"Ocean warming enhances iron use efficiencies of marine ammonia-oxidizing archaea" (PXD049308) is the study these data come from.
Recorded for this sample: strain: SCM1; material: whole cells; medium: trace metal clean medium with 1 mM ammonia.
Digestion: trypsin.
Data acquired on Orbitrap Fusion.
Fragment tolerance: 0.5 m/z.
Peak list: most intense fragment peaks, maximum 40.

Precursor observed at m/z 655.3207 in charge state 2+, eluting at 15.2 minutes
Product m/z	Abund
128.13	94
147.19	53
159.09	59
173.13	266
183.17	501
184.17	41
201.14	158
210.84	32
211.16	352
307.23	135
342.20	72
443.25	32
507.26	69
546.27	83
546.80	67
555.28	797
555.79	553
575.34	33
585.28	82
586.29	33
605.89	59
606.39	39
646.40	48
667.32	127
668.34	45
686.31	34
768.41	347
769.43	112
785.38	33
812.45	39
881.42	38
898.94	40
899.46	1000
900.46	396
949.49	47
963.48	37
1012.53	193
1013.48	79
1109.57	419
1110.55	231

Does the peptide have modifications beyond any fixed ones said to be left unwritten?
Yes, this peptide carries carbamidomethylation on C7 and carbamidomethylation on C10.

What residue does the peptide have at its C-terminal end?
It is lysine (K).

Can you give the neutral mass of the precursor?
A neutral mass of 1308.627 Da follows from (m/z − 1.00728) × 2.

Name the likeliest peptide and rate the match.
VTPIMTC(+57.02)TVC(+57.02)K
P(correct): 0.99
Alternative assignments: none in contention

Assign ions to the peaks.
147.19 = y1; 307.23 = y2; 507.26 = y4; 667.32 = y5; 768.41 = y6; 899.46 = y7; 1012.53 = y8; 1109.57 = y9; 555.28 = y9^2; 605.89 = y10^2; 201.14 = b2; 881.42 = y7-H2O; 546.27 = y9-H2O^2; 183.17 = b2-H2O; 785.38 = b7-H2O; 173.13 = a2; 646.40 = parent-H2O^2; 668.34 = y5 13C; 769.43 = y6 13C; 900.46 = y7 13C; 1013.48 = y8 13C; 1110.55 = y9 13C

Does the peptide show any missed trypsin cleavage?
There are none.

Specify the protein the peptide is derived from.
Large ribosomal subunit protein eL42 (rpl44e, A9A5Z7), residues 65 to 75.

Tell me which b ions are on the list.
b2.